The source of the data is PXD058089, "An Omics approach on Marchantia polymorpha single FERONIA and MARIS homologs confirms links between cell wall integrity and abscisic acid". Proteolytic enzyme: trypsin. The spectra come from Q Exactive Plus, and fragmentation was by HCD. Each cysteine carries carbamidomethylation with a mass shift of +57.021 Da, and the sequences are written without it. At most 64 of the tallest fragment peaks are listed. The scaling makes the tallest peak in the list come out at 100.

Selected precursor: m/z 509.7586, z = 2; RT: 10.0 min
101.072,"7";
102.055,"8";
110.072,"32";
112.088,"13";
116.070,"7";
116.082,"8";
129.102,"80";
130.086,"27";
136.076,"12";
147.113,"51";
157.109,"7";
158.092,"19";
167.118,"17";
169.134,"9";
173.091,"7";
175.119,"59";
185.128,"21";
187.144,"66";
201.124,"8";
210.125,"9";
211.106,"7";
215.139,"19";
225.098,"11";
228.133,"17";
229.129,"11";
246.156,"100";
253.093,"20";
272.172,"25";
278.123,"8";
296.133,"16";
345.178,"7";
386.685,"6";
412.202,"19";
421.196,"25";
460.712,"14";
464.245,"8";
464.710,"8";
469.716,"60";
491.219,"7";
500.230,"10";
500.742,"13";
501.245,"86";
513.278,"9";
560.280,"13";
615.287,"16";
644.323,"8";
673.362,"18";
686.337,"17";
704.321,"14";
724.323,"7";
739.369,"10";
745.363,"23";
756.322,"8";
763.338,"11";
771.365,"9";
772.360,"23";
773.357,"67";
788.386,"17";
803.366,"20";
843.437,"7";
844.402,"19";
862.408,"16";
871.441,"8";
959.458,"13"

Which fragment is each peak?
  175.119 y1 +R
  246.156 y2 +A
  763.338 y6
  862.408 y7 +V
  513.278 b4
  644.323 b5 +M
  773.357 b6 +E
  844.402 b7 +A
  157.109 y1-H2O
  158.092 y1-NH3
  229.129 y2-NH3
  745.363 a6
  501.245 prec-NH3^2
  101.072 immonium Q
  102.055 immonium E
  112.088 immonium R-NH3

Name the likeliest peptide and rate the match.
RVEQMEAR
Probability: 0.99
Runners-up: none close

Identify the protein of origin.
Tyrosine specific protein phosphatases domain-containing protein (Mp_3g04400, A0AAF6AXD3), residues 123 to 130; it is shared, with other genes numbering 1.

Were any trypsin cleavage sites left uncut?
Yes, 1; the enzyme did not cut after R1.